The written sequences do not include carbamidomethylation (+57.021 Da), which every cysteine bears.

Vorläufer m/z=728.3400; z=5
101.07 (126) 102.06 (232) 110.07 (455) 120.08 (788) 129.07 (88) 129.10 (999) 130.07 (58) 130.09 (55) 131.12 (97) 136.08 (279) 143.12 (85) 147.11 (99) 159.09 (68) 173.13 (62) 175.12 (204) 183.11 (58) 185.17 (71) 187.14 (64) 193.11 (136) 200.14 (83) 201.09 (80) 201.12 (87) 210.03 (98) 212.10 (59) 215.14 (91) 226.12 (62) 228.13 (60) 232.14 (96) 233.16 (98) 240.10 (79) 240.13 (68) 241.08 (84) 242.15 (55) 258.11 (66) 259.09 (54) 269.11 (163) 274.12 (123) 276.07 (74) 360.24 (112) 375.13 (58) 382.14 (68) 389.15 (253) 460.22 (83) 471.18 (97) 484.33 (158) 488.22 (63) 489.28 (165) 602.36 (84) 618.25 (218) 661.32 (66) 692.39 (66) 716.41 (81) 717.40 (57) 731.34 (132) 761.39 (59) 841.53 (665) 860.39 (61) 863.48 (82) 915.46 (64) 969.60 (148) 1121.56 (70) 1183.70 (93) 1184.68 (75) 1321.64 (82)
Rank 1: HMMAFIEQEAN[Deamidated]EKAEEIDAKAEEEFNIEKGR (prob. 55%) or HMMAFIEQ[Deamidated]EANEKAEEIDAKAEEEFNIEKGR (prob. 20%) or HMMAFIEQEANEKAEEIDAKAEEEFNIEKGR via the M+1 peak (prob. 10%)
Peaks accounted for (first sequence): 101.07 [imm. Q] | 102.06 [imm. E] | 110.07 [imm. H] | 120.08 [imm. F] | 175.12 [y1] | 232.14 [y2] | 269.11 [b2] | 360.24 [y3] | 382.14 [b3-H2O] | 471.18 [b4] | 489.28 [y4] | 602.36 [y5] | 618.25 [b5] | 661.32 [y11++] | 716.41 [y6] | 731.34 [b6] | 860.39 [b7] | 863.48 [y7] | 1121.56 [y9] | 1321.64 [y11]

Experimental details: Origin (species): Homo sapiens. Experimental condition: material: peripheral blood mononuclear cells; treatment: inflammatory stimulation plus dexamethasone; extract: nuclear proteins; method: Q Exactive LC-MS/MS. The digesting enzyme was trypsin. Precursors were fragmented using HCD.